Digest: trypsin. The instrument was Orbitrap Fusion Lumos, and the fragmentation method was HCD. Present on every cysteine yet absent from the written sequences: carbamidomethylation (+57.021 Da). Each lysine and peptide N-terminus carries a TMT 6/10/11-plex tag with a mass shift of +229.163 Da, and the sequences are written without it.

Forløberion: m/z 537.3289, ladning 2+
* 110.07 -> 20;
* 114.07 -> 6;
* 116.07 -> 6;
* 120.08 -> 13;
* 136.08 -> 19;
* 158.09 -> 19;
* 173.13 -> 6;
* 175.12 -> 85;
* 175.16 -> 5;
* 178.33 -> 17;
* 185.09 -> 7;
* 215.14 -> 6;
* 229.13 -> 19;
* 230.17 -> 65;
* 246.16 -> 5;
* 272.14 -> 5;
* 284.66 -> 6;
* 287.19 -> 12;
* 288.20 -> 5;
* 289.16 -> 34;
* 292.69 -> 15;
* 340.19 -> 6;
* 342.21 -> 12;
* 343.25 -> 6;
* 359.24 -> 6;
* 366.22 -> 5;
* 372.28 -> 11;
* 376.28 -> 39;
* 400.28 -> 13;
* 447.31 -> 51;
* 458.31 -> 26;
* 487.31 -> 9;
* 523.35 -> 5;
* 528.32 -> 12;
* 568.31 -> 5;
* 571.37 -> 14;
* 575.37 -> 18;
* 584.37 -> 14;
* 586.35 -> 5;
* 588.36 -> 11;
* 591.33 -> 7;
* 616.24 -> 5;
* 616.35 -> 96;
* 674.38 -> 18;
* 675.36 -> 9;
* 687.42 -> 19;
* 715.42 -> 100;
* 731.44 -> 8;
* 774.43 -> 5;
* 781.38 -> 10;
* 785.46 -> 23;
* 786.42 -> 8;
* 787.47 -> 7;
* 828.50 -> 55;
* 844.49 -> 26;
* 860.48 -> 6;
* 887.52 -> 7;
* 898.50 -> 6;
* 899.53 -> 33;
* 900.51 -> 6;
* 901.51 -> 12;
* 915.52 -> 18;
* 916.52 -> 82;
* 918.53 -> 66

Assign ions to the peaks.
y1 +R = 175.12; y2 +A = 246.16; y3 +L = 359.24; y4 +V = 458.31; y6 +SE = 674.38; y7 +I = 787.47; b1 +G = 287.19; b2 +I = 400.28; b3 +S = 487.31; b4 +E = 616.35; b5 +V = 715.42; b6 +L = 828.50; y1-NH3 = 158.09; y2-NH3 = 229.13; y3-NH3 = 342.21; a2 = 372.28; a4 = 588.36; p-H2O^2+ = 528.32; tag ion = 230.17

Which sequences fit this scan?
GISEVLAR
Conf.: 99%

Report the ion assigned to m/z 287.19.
Ion b1 is the peak at m/z 287.19: the first residue (G), charge 1+.

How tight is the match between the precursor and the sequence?
Theory gives m/z 537.3295; the error is then -1.0 ppm.